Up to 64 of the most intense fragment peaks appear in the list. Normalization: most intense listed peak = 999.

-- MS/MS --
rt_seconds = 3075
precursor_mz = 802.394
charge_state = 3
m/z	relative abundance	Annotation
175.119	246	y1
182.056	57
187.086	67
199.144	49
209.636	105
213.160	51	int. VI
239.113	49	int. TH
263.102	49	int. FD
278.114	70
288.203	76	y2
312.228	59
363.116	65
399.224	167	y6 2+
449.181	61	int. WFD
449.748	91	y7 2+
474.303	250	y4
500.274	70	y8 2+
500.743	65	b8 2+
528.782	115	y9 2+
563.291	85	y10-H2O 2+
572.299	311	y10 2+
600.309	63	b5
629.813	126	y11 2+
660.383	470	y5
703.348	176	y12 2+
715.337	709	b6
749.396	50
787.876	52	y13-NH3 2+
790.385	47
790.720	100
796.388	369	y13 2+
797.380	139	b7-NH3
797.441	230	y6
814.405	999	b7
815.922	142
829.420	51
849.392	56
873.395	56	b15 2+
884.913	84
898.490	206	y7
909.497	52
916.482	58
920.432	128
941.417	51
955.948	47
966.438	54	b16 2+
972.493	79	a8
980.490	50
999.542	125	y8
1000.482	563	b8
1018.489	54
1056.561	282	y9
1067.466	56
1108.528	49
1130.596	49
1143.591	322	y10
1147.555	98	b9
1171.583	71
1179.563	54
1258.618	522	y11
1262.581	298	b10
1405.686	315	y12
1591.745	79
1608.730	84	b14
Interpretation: NRDTLDVWFDSGTTHWSVIR
Conf.: fairly confident
Runners-up: NRDTLDVWFDSGTTHWTVVR (doubtful)
Modifications: none
Chemical formula: C107H157N31O33
Intensity explained: 82%
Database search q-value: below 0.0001
Protein match: Isoleucine--tRNA ligase (ileS, Q0K7A0)
Protein positions: 552-571

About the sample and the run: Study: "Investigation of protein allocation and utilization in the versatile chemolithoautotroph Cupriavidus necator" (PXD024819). The specimen is from Cupriavidus necator H16. The sample: strain: H16 (DSM 428); genome: GCA_000009285.2; material: whole cells; setting: chemostat steady state; medium: minimal medium, ammonium limitation (fructose carbon source); dilution rate: 0.20 per hour. The digestion used trypsin. Instrument = Q Exactive HF; fragmentation = HCD.